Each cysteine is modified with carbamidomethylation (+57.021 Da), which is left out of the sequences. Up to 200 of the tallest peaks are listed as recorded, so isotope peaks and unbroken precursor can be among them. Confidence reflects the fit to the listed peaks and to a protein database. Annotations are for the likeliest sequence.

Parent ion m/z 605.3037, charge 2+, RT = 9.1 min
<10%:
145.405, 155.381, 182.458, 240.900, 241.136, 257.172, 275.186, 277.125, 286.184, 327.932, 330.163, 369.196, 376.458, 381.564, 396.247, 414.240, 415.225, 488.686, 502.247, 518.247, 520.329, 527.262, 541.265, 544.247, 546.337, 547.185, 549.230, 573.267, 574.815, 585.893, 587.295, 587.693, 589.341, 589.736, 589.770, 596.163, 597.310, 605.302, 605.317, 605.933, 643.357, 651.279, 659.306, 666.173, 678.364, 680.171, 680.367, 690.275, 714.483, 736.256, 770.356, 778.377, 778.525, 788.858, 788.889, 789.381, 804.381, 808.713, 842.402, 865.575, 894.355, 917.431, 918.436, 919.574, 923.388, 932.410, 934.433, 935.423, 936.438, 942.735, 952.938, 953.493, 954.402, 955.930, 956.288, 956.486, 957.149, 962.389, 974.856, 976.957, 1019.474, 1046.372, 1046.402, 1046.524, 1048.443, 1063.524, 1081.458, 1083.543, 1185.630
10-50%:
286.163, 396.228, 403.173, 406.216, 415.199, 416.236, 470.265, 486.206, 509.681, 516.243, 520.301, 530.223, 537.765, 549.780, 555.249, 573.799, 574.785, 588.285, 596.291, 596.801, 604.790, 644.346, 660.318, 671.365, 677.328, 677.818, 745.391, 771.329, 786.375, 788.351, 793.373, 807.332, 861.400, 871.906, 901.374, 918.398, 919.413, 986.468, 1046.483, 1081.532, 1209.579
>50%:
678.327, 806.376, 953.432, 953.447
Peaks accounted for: y3 +MQK 406.216 | y6 +GVD 677.328 | y7 +E 806.376 | y8 +F 953.447 | y9 +K 1081.532 | y9++ 541.265 | b7 804.381 | b8 +M 935.423 | y6-H2O 659.306 | y6-H2O++ 330.163 | y7-H2O 788.351 | y9-H2O 1063.524 | b4-NH3 516.243 | b5-NH3 573.267 | b7-H2O 786.375 | b8-H2O 917.431 | b8-NH3 918.398 | precursor-H2O++ 596.291 | precursor++ 605.302 | b8-H2O M+1 918.436
Likeliest peptide: QKFEGVDMQK
Assignment confidence: 0.98
Calculated mass: 1208.5860 Da
Backbone bonds with an ion: 6 of 9
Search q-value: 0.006
Precursor neutral mass: 1208.593 Da

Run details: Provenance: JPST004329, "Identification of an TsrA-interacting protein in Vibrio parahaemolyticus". Cleaved with trypsin.